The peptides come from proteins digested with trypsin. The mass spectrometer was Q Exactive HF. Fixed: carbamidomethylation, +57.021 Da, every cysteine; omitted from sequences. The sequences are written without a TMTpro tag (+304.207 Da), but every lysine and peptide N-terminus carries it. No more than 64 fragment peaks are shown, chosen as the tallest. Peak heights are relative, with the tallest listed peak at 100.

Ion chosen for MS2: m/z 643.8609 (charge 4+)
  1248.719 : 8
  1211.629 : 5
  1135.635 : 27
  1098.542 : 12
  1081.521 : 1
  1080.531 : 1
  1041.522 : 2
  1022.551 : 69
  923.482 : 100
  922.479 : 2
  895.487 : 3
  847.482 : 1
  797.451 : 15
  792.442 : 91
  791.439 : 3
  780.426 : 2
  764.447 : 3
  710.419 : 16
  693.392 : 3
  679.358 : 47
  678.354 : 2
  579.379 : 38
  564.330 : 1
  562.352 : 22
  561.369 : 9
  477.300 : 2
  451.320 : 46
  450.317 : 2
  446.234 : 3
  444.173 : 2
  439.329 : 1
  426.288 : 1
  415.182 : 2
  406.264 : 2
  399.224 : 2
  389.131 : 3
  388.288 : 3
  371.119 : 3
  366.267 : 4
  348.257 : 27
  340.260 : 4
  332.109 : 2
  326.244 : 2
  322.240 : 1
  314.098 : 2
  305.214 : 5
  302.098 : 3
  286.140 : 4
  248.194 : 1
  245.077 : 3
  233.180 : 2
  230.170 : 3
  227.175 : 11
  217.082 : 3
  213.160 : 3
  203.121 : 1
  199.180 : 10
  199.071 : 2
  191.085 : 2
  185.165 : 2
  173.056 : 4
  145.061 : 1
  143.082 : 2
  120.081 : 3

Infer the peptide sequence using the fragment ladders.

The precursor is at m/z 643.8609, its charge is 4+, and its neutral mass is 2571.414 Da.

Start at 19.018 (water plus a proton) and follow the y series from the C-terminus:
y1 451.320: +432.302 = K(+304.21)
y2 579.379: +128.059 = Q
y3 710.419: +131.040 = M
y4 797.451: +87.032 = S
y6 1041.522: +244.071 = a mass that would fit D + E, or M(+15.99) + P
y7 1098.542: +57.020 = G
y8 1211.629: +113.087 = L/I
Last y -> MH+ (whole peptide): 1360.79 = a gap of unknown composition

From the N-terminus, the b series, with one proton (1.007) as its origin:
b1 406.264: +405.257 = T with the terminal +304.21
b2 477.300: +71.036 = A
b3 564.330: +87.030 = S
b4 679.358: +115.028 = D
b5 792.442: +113.084 = L/I
b6 923.482: +131.040 = M
b7 1022.551: +99.069 = V
b8 1135.635: +113.084 = L/I
b9 1248.719: +113.084 = L/I

Given the precursor mass, the b ion at 1248.719 and the y ion at 1211.629 break bonds that are 113.08 apart: L/I

These steps get as far as TASDLMVLLLLG(244.071 Da)SMQK, leaving the gaps open. Read L as L or I.

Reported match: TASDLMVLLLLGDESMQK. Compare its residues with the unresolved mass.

DE accounts for the 244.071 gap (calc. 244.070).
Whole peptide: calculated 2571.415 Da, measured 2571.414.

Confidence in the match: 99%
Peaks accounted for: internal GD-CO (145.061) | internal GD (173.056) | internal VL-CO (185.165) | internal ES-H2O (199.071) | internal LL-CO (199.180) | internal VL (213.160) | internal ES (217.082) | internal LL (227.175) | internal DE (245.077) | internal LGD (286.140) | internal GDE (302.098) | tag ion (305.214) | internal DES-H2O (314.098) | internal VLL (326.244) | internal DES (332.109) | internal LLL (340.260) | internal GDES (389.131) | internal LLGD (399.224) | b1 (406.264) | internal LGDE (415.182) | internal VLLL (439.329) | y1 (451.320) | b2 (477.300) | y2-H2O (561.369) | y2-NH3 (562.352) | b3 (564.330) | y2 (579.379) | b4 (679.358) | y3-NH3 (693.392) | y3 (710.419) | a5 (764.447) | y4-NH3 (780.426) | b5 (792.442) | y4 (797.451) | a6 (895.487) | b6 (923.482) | b7 (1022.551) | y6 (1041.522) | y7-H2O (1080.531) | y7-NH3 (1081.521) | y7 (1098.542) | b8 (1135.635) | y8 (1211.629) | b9 (1248.719)